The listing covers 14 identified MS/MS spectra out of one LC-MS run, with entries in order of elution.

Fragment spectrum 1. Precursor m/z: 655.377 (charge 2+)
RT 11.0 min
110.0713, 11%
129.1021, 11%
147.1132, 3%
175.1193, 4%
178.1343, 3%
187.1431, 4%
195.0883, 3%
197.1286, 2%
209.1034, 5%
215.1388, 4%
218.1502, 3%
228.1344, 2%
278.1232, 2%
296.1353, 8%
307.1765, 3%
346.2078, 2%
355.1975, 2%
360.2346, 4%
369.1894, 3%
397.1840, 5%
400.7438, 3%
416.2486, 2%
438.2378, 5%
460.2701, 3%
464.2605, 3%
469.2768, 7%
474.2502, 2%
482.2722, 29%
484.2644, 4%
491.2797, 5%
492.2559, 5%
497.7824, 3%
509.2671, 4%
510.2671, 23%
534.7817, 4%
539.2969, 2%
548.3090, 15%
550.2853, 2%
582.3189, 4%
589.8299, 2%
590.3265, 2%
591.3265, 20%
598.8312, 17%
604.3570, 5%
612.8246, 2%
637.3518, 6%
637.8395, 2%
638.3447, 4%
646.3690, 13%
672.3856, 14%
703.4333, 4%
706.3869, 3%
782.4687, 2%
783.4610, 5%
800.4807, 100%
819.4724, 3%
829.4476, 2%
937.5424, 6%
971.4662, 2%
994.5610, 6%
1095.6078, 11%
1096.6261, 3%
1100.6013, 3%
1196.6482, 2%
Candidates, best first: {"ITTGHPVLMGRK": "almost certain, 99%"}
Modifications: none
Explained intensity: 75%
Observed mass: 1308.739 Da
Assigned peaks: 147.11 = y1; 360.23 = y3; 491.28 = y4; 604.36 = y5; 703.43 = y6; 800.48 = y7; 400.74 = y7 2+; 937.54 = y8; 469.28 = y8 2+; 994.56 = y9; 497.78 = y9 2+; 1095.61 = y10; 548.31 = y10 2+; 1196.65 = y11; 598.83 = y11 2+; 215.14 = b2; 510.27 = b5; 706.39 = b7; 819.47 = b8; 582.32 = b11 2+; 129.10 = y1-H2O; 474.25 = y4-NH3; 783.46 = y7-NH3; 539.30 = y10-H2O 2+; 589.83 = y11-H2O 2+; 197.13 = b2-H2O; 355.20 = b4-H2O; 492.26 = b5-H2O; 187.14 = a2; 482.27 = a5; 646.37 = precursor-H2O 2+; 195.09 = int. GH; 278.12 = int. TGH-H2O; 296.14 = int. TGH; 397.18 = int. TTGH; 110.07 = Imm-H; 590.33 = y11-H2O 2+ iso1

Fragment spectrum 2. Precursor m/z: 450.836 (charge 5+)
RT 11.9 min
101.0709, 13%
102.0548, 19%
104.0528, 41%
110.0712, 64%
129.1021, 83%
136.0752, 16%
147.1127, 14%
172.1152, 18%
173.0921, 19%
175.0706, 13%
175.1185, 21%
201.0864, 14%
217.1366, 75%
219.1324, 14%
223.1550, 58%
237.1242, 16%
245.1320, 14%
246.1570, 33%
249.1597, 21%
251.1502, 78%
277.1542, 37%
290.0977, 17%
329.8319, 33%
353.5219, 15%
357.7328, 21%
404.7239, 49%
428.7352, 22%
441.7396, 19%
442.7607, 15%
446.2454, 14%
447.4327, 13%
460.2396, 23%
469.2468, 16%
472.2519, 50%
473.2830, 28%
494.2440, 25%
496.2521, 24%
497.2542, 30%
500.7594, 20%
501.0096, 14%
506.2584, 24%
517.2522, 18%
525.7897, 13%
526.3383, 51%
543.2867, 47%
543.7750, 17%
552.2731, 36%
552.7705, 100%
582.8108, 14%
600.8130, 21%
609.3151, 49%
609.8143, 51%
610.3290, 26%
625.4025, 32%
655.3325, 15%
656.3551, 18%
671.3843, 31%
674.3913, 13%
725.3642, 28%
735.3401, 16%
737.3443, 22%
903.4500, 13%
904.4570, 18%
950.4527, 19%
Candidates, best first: {"HLPGVKHCDVNIEHKAPEAR": "almost certain, 99%"}
Modifications: none
Explained intensity: 33%
Observed mass: 2249.144 Da
Assigned peaks: 175.12 = y1; 246.16 = y2; 472.25 = y4; 543.29 = y5; 671.38 = y6; 404.72 = y7 2+; 469.25 = y8 2+; 525.79 = y9 2+; 582.81 = y10 2+; 460.24 = y12 3+; 251.15 = b2; 494.24 = b9 2+; 329.83 = b9 3+; 543.78 = b10 2+; 223.16 = a2; 447.43 = precursor-NH3 5+; 102.05 = Imm-E; 110.07 = Imm-H

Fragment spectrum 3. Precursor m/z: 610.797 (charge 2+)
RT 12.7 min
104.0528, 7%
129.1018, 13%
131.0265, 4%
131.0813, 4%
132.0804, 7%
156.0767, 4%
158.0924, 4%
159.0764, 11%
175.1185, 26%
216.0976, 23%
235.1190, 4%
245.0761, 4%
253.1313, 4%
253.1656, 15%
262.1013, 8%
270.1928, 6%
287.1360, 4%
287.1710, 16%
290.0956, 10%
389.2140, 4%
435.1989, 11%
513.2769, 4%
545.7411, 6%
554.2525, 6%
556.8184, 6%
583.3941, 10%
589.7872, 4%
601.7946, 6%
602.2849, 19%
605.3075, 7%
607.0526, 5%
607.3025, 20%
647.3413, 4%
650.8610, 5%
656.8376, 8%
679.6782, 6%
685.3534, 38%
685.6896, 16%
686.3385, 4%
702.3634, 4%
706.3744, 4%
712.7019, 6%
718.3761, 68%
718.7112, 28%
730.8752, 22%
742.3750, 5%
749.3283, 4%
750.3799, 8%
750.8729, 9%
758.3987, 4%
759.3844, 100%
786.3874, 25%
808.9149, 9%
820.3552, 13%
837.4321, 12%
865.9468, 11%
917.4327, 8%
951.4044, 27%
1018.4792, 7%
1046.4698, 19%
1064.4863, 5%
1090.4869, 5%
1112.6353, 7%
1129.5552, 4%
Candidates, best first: {"IRMANAEMER": "almost certain, 99%"}
Modifications: none
Explained intensity: 28%
Observed mass: 1219.579 Da
Assigned peaks: 175.12 = y1; 435.20 = y3; 749.33 = y6; 820.36 = y7; 951.40 = y8; 554.25 = y9 2+; 270.19 = b2; 786.39 = b7; 917.43 = b8; 1046.47 = b9; 158.09 = y1-NH3; 287.14 = y2-NH3; 1090.49 = y9-NH3; 545.74 = y9-NH3 2+; 253.17 = b2-NH3; 758.40 = a7; 1018.48 = a9; 601.79 = precursor-H2O 2+; 602.28 = precursor-NH3 2+; 104.05 = Imm-M

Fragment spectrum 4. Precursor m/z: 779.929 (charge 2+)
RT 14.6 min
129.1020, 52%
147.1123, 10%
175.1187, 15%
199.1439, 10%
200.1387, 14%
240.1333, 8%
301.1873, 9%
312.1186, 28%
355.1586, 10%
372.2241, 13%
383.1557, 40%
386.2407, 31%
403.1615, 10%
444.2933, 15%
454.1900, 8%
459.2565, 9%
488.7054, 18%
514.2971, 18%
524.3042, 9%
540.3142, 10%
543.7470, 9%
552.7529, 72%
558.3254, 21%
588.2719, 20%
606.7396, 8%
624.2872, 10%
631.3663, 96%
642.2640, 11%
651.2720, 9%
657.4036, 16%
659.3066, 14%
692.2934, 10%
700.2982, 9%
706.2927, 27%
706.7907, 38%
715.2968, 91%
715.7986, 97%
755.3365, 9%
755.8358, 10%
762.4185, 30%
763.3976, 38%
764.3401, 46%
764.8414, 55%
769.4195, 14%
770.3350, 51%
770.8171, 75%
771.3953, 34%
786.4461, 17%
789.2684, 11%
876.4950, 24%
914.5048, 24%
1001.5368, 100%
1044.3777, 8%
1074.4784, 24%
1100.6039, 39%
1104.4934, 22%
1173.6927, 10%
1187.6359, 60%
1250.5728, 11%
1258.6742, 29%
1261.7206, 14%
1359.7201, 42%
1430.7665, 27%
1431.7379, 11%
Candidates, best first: {"KATASVSQENVGVIR": "almost certain, 99%"}
Modifications: none
Explained intensity: 27%
Observed mass: 1557.843 Da
Assigned peaks: 175.12 = y1; 444.29 = y4; 657.40 = y6; 786.45 = y7; 914.50 = y8; 1001.54 = y9; 1100.60 = y10; 1187.64 = y11; 1258.67 = y12; 1359.72 = y13; 1430.77 = y14; 200.14 = b2; 301.19 = b3; 372.22 = b4; 459.26 = b5; 558.33 = b6; 769.42 = y7-NH3; 540.31 = b6-H2O

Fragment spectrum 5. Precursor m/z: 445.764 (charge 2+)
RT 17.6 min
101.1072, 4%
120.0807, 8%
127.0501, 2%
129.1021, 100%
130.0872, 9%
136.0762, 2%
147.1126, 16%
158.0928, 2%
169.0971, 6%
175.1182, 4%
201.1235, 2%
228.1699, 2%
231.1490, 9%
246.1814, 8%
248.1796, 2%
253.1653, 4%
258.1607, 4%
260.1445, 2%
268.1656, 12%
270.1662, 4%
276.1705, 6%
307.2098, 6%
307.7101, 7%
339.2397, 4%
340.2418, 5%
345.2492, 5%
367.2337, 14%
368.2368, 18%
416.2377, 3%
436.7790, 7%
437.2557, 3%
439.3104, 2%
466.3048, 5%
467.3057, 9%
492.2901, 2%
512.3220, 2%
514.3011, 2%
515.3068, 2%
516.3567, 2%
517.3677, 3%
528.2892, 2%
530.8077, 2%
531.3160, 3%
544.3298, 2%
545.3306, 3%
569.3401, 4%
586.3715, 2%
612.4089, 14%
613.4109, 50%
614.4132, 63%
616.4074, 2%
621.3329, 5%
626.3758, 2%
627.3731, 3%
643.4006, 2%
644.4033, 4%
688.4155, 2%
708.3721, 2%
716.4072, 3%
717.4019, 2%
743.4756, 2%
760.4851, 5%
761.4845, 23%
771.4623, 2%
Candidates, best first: {"LRELGFR": "highly likely, 90%"}
Modifications: none
Explained intensity: 8%
Observed mass: 889.513 Da
Assigned peaks: 175.12 = y1; 492.29 = y4; 621.33 = y5; 512.32 = b4; 569.34 = b5; 716.41 = b6; 158.09 = y1-NH3; 253.17 = b2-NH3; 276.17 = b5-H2O 2+; 688.42 = a6; 120.08 = Imm-F

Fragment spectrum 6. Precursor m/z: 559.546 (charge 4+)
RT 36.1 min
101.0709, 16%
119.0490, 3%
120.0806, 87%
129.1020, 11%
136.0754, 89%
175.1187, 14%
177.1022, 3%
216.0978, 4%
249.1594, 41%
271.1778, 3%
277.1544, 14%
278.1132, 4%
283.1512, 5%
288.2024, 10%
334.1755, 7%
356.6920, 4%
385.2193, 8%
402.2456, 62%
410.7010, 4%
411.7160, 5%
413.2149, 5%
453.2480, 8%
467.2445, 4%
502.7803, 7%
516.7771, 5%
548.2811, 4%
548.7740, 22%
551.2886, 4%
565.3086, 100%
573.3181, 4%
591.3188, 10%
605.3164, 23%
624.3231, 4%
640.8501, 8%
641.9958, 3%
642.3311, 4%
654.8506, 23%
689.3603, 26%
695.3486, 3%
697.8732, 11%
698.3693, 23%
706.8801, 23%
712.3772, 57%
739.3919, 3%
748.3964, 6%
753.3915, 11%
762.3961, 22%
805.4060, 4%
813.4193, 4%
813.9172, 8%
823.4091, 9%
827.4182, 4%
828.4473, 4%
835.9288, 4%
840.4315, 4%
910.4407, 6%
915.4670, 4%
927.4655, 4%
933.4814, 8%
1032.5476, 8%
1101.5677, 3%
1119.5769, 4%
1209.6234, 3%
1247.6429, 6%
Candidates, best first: {"YLGFKTDRDIVSQFYNIR": "almost certain, 99%"}
Modifications: none
Explained intensity: 80%
Observed mass: 2234.155 Da
Assigned peaks: 175.12 = y1; 288.20 = y2; 402.25 = y3; 565.31 = y4; 712.38 = y5; 356.69 = y5 2+; 840.43 = y6; 927.47 = y7; 813.92 = y13 2+; 277.15 = b2; 334.18 = b3; 413.21 = b7 2+; 548.77 = b9 2+; 1209.62 = b10; 605.32 = b10 2+; 654.85 = b11 2+; 698.37 = b12 2+; 762.40 = b13 2+; 835.93 = b14 2+; 271.18 = y2-NH3; 385.22 = y3-NH3; 548.28 = y4-NH3; 695.35 = y5-NH3; 823.41 = y6-NH3; 910.44 = y7-NH3; 805.41 = y13-NH3 2+; 689.36 = b12-H2O 2+; 753.39 = b13-H2O 2+; 827.42 = b14-NH3 2+; 249.16 = a2; 216.10 = int. SQ; 278.11 = int. YN; 101.07 = Imm-Q; 120.08 = Imm-F; 136.08 = Imm-Y

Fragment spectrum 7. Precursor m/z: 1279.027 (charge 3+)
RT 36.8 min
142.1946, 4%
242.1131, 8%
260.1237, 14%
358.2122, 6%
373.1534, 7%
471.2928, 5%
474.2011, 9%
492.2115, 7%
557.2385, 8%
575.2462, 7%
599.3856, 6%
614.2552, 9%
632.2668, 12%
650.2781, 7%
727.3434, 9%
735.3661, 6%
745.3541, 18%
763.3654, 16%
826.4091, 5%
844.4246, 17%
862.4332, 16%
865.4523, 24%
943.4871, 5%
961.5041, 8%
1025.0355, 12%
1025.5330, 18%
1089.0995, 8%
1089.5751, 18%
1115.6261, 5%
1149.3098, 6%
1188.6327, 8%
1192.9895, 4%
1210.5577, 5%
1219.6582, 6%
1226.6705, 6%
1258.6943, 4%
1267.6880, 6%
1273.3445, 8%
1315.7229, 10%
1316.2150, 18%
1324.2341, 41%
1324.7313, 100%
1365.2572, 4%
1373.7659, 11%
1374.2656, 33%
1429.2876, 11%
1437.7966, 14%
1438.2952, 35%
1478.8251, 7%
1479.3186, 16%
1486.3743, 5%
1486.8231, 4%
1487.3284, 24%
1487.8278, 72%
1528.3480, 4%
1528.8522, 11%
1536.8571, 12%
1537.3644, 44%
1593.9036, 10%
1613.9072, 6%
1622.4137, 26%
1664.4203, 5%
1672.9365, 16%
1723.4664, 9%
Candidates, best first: {"SATMTTGLVVQVPLFIKPGEKISVKTEDGSYLGRVN": "highly likely, 90%"}
Modifications: none
Explained intensity: 77%
Observed mass: 3834.059 Da
Assigned peaks: 865.45 = y8; 1210.56 = y11; 1025.04 = y19 2+; 1089.10 = y20 2+; 1324.23 = y24 2+; 1373.77 = y25 2+; 1437.80 = y26 2+; 1487.33 = y27 2+; 1536.86 = y28 2+; 260.12 = b3; 492.21 = b5; 650.28 = b7; 763.37 = b8; 862.43 = b9; 961.50 = b10; 1089.58 = b11; 1188.63 = b12; 1315.72 = y24-NH3 2+; 1365.26 = y25-NH3 2+; 1429.29 = y26-NH3 2+; 1478.83 = y27-NH3 2+; 1528.35 = y28-NH3 2+; 242.11 = b3-H2O; 373.15 = b4-H2O; 474.20 = b5-H2O; 575.25 = b6-H2O; 632.27 = b7-H2O; 745.35 = b8-H2O; 844.42 = b9-H2O; 943.49 = b10-H2O; 1267.69 = b13-H2O; 1273.34 = precursor-NH3 3+; 358.21 = int. PLF; 1025.53 = y19 2+ iso1; 1316.22 = y24-NH3 2+ iso1; 1324.73 = y24 2+ iso1; 1374.27 = y25 2+ iso1; 1438.30 = y26 2+ iso1; 1479.32 = y27-NH3 2+ iso1; 1487.83 = y27 2+ iso1; 1528.85 = y28-NH3 2+ iso1

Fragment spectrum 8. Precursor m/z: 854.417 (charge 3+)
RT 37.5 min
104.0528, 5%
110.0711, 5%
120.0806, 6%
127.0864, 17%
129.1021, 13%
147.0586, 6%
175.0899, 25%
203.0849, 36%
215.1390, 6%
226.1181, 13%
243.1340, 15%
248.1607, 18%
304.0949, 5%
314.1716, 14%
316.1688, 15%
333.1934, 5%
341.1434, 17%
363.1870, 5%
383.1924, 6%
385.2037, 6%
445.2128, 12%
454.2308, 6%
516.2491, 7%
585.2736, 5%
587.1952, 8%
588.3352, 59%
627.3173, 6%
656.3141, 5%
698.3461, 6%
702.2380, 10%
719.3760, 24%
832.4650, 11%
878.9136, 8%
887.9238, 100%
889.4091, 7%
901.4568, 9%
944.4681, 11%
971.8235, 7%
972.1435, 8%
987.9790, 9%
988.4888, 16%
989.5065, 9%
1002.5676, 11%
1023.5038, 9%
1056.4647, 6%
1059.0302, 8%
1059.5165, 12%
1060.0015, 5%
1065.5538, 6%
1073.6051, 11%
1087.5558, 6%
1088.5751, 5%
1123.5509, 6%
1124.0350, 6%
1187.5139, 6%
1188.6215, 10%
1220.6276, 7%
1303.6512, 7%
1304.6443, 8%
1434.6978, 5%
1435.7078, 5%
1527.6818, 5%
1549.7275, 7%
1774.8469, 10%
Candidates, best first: {"AMLEAASLPQDMDDAGLLMPKDTK": "almost certain, 99%"}
Modifications: none
Explained intensity: 75%
Observed mass: 2560.229 Da
Assigned peaks: 248.16 = y2; 363.19 = y3; 588.34 = y5; 719.38 = y6; 832.47 = y7; 1002.57 = y9; 1073.61 = y10; 1188.62 = y11; 1303.65 = y12; 1434.70 = y13; 1549.73 = y14; 1774.85 = y16; 887.92 = y16 2+; 944.47 = y17 2+; 987.98 = y18 2+; 1023.50 = y19 2+; 1059.03 = y20 2+; 1123.55 = y21 2+; 203.08 = b2; 316.17 = b3; 445.21 = b4; 516.25 = b5; 129.10 = y1-H2O; 878.91 = y16-H2O 2+; 656.31 = b7-H2O; 175.09 = a2; 215.14 = int. LE-CO; 226.12 = int. PQ; 243.13 = int. LE; 314.17 = int. LEA; 341.14 = int. PQD; 454.23 = int. LPQD; 702.24 = int. PQDMDD; 104.05 = Imm-M; 988.49 = y18 2+ iso1; 1304.64 = y12 iso1; 1435.71 = y13 iso1

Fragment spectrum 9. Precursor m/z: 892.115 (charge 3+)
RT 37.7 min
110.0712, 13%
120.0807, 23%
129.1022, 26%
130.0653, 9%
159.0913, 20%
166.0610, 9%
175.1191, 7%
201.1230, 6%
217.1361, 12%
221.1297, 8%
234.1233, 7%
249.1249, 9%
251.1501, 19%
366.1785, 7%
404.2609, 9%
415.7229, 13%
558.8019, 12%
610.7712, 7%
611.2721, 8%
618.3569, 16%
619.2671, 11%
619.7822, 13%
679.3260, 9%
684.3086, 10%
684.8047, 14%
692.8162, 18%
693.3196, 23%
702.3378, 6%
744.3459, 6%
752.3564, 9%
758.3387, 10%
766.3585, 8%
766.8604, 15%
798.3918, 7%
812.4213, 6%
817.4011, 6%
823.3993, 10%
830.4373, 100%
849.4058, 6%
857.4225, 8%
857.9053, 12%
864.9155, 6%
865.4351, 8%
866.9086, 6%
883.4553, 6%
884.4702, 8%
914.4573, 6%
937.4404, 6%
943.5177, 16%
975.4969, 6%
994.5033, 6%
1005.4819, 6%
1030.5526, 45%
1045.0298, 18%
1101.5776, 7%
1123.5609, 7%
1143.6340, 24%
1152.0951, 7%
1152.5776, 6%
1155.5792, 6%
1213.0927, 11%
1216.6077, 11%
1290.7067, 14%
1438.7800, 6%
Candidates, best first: {"IHDKEEANWNFFLSLPDVDRTK": "almost certain, 99%"}
Modifications: none
Explained intensity: 63%
Observed mass: 2673.323 Da
Assigned peaks: 404.26 = y3; 618.36 = y5; 830.44 = y7; 415.72 = y7 2+; 943.52 = y8; 1030.55 = y9; 1143.63 = y10; 1290.71 = y11; 251.15 = b2; 366.18 = b3; 752.36 = b6; 823.40 = b7; 937.44 = b8; 692.82 = b11 2+; 766.36 = b12 2+; 129.10 = y1-H2O; 812.42 = y7-H2O; 610.77 = b10-NH3 2+; 684.31 = b11-NH3 2+; 857.91 = b14-NH3 2+; 201.12 = int. LS; 110.07 = Imm-H; 120.08 = Imm-F; 159.09 = Imm-W; 611.27 = b10-NH3 2+ iso1; 684.80 = b11-NH3 2+ iso1; 693.32 = b11 2+ iso1; 766.86 = b12 2+ iso1

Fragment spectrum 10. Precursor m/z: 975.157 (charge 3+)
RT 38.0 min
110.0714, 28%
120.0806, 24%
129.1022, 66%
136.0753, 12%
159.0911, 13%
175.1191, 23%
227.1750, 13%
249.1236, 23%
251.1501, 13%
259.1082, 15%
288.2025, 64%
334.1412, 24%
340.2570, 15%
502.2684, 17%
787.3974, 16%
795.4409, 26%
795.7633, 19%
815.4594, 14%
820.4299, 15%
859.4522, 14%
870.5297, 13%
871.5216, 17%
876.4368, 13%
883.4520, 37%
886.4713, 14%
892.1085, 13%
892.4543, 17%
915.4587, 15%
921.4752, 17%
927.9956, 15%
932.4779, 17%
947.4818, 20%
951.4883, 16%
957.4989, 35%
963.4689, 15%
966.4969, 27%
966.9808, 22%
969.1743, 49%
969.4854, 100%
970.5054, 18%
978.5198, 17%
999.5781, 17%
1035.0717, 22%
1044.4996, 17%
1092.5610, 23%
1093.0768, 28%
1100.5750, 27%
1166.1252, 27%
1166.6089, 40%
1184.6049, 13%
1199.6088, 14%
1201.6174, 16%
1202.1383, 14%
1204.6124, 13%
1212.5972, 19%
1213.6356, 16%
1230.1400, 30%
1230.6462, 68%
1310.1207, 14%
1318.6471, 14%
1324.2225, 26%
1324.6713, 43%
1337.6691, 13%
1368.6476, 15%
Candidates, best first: {"EFGMGAFDLTHQGRYVDALGKLNDLR": "almost certain, 99%"}
Modifications: none
Explained intensity: 41%
Observed mass: 2922.449 Da
Assigned peaks: 175.12 = y1; 288.20 = y2; 815.46 = y7; 999.58 = y9; 795.44 = y14 2+; 928.00 = y16 2+; 978.52 = y17 2+; 1035.07 = y18 2+; 1092.56 = y19 2+; 1166.13 = y20 2+; 1201.62 = y21 2+; 1230.14 = y22 2+; 334.14 = b3; 1318.65 = b24 2+; 259.11 = b2-H2O; 1310.12 = b24-NH3 2+; 249.12 = a2; 969.49 = precursor-NH3 3+; 110.07 = Imm-H; 120.08 = Imm-F; 136.08 = Imm-Y; 1230.65 = y22 2+ iso1

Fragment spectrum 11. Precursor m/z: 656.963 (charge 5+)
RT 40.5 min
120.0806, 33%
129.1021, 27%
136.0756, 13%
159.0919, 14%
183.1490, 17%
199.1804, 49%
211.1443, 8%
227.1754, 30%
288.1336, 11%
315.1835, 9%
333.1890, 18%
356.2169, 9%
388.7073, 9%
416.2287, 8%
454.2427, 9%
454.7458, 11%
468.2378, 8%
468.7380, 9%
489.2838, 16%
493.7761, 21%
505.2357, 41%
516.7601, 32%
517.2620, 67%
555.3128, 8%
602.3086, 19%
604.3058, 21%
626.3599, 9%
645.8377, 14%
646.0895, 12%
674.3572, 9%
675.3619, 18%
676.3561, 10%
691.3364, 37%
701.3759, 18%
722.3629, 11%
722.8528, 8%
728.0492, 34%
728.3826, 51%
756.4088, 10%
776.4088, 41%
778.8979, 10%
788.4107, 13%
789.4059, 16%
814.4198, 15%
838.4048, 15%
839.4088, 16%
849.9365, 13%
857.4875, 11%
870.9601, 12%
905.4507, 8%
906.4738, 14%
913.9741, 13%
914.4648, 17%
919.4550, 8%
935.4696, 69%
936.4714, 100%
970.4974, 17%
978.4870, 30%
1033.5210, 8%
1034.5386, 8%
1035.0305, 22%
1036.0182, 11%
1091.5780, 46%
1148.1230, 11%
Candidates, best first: {"LLEQAALSCPVKHSLHPDIEIPITWKWVG": "highly likely, 90%"}
Modifications: none
Explained intensity: 31%
Observed mass: 3279.779 Da
Assigned peaks: 489.28 = y4; 675.36 = y5; 776.41 = y6; 388.71 = y6 2+; 493.78 = y8 2+; 227.18 = b2; 356.22 = b3; 555.31 = b5; 626.36 = b6; 970.50 = b18 2+; 1091.58 = b20 2+; 728.05 = b20 3+; 1148.12 = b21 2+; 199.18 = a2; 416.23 = int. TWK; 602.31 = int. TWKW; 159.09 = Imm-W; 728.38 = b20 3+ iso1
Further peaks fit a co-eluting peptide: FILHYNFPPFSVGDTGR, 3+, precursor 656.33. Ions: 333.19 = y3; 505.24 = y5; 604.31 = y6; 691.34 = y7; 788.41 = b6; 838.40 = y8

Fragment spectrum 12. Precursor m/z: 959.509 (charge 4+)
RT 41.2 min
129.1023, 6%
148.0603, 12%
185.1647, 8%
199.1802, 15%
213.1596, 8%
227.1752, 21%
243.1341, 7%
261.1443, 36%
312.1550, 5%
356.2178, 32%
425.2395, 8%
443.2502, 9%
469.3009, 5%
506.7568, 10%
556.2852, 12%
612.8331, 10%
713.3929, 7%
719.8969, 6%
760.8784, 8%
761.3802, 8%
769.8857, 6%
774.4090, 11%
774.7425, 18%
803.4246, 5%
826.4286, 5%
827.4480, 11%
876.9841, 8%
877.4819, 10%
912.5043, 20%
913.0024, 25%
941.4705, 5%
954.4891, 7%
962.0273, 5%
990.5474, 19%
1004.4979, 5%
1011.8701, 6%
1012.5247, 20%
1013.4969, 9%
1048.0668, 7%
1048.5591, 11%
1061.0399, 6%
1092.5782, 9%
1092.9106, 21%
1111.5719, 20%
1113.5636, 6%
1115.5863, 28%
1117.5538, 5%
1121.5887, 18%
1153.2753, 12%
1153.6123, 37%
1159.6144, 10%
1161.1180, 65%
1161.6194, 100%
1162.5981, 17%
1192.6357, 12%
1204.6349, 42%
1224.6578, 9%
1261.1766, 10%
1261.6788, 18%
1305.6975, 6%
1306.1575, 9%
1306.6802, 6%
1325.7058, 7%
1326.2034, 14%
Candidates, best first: {"GVNGLKEQDAVIITGTIDPHSTPEHPVLNIESIVIE": "highly likely, 90%"}
Modifications: none
Explained intensity: 40%
Observed mass: 3834.007 Da
Assigned peaks: 148.06 = y1; 261.14 = y2; 826.43 = b8; 941.47 = b9; 1012.52 = b10; 506.76 = b10 2+; 1111.57 = b11; 556.29 = b11 2+; 1224.66 = b12; 612.83 = b12 2+; 719.90 = b14 2+; 913.00 = b18 2+; 1011.87 = b29 3+; 1092.58 = b31 3+; 1121.59 = b32 3+; 243.13 = y2-H2O; 1161.62 = y21-H2O 2+; 1115.59 = b22-NH3 2+; 129.10 = a2; 443.25 = int. IESI; 1092.91 = b31 3+ iso1

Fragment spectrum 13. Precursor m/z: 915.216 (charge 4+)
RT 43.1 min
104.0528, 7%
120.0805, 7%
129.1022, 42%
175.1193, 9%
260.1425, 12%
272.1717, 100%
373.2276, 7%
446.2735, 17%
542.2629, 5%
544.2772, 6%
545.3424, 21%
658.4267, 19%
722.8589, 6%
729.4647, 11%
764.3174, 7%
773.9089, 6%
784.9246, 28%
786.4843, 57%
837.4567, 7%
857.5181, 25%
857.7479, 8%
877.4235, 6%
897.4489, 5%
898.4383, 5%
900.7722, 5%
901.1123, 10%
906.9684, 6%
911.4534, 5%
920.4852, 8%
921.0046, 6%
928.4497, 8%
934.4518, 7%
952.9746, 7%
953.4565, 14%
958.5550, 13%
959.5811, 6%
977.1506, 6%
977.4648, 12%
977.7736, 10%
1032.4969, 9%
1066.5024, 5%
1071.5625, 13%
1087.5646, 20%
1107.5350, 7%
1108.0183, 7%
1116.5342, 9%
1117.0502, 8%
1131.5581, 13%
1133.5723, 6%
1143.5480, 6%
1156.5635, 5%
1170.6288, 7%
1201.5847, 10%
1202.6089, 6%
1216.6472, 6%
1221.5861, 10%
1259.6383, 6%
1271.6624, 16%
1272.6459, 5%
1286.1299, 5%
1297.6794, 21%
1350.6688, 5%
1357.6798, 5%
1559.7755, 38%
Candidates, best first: {"MKLDYVDIFYAHRHDPETPLEETAGALVTAVR": "highly likely, 90%"}
Modifications: none
Explained intensity: 38%
Observed mass: 3656.835 Da
Assigned peaks: 175.12 = y1; 446.27 = y4; 545.34 = y5; 658.43 = y6; 729.46 = y7; 786.48 = y8; 857.52 = y9; 958.56 = y10; 1216.65 = y12; 1133.57 = y30 3+; 260.14 = b2; 373.23 = b3; 952.97 = b15 2+; 1116.53 = b18 2+; 1221.59 = b20 2+; 1286.13 = b21 2+; 857.75 = b21 3+; 900.77 = b22 3+; 934.45 = b23 3+; 977.15 = b25 3+; 1107.54 = b9-H2O; 1108.02 = b18-NH3 2+; 1156.56 = b19-NH3 2+; 104.05 = Imm-M; 120.08 = Imm-F; 901.11 = b22 3+ iso1
Further peaks fit a co-eluting peptide: FDPTVTVSFHLTVDPR, 2+, precursor 915.97. Ions: 272.17 = y2; 837.46 = y7; 1071.56 = y9; 1170.63 = y10; 1559.78 = b14

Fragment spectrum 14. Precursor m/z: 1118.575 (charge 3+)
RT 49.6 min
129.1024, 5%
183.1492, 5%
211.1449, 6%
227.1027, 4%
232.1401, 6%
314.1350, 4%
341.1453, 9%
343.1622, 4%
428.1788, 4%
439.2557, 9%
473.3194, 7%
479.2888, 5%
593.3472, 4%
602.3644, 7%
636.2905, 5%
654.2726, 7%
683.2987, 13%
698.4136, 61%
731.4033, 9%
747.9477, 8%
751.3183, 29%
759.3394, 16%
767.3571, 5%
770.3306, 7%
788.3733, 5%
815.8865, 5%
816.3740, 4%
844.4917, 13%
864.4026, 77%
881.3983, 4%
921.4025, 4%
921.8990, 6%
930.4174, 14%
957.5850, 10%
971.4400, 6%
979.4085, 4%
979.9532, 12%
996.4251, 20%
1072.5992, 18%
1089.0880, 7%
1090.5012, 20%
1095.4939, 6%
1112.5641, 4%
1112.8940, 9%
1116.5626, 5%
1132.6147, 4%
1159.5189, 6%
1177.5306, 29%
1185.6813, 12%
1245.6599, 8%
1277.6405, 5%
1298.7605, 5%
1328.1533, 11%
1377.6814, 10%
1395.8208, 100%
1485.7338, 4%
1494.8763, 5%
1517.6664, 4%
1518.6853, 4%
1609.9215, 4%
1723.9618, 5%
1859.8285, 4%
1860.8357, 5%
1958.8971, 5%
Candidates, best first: {"MYRGQDLPESPNELNDVPLLDILEEKLGR": "almost certain, 99%"}
Modifications: none
Explained intensity: 86%
Observed mass: 3352.703 Da
Assigned peaks: 232.14 = y2; 473.32 = y4; 602.36 = y5; 731.40 = y6; 844.49 = y7; 957.59 = y8; 479.29 = y8 2+; 1072.60 = y9; 1185.68 = y10; 593.35 = y10 2+; 1298.76 = y11; 1395.82 = y12; 698.41 = y12 2+; 1494.88 = y13; 747.95 = y13 2+; 1609.92 = y14; 1723.96 = y15; 1089.09 = y19 2+; 1132.61 = y20 2+; 1245.66 = y22 2+; 636.29 = b5; 751.32 = b6; 864.40 = b7; 1090.50 = b9; 1177.53 = b10; 1517.67 = b13; 759.34 = b13 2+; 815.89 = b14 2+; 1859.83 = b16; 930.42 = b16 2+; 1958.90 = b17; 979.95 = b17 2+; 1159.52 = b10-H2O; 921.40 = b16-H2O 2+; 921.90 = b16-NH3 2+; 971.44 = b17-NH3 2+; 1112.56 = precursor-H2O 3+; 1112.89 = precursor-NH3 3+; 183.15 = int. LP-CO; 211.14 = int. LP; 227.10 = int. PE; 314.14 = int. PES; 341.15 = int. PNE; 343.16 = int. LND; 428.18 = int. ESPN; 439.26 = int. PLLD; 654.27 = int. PESPNE; 683.30 = int. PNELND; 1860.84 = b16 iso1

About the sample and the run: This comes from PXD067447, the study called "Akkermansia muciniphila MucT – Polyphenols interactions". Organism: Akkermansia muciniphila ATCC BAA-835. Conditions of this sample: strain: MucT (ATCC BAA-835); material: cells; medium: basal medium; treatment: vehicle control; time: 21 h. The proteins had been digested by trypsin. Measured on Orbitrap Exploris 480 (HCD).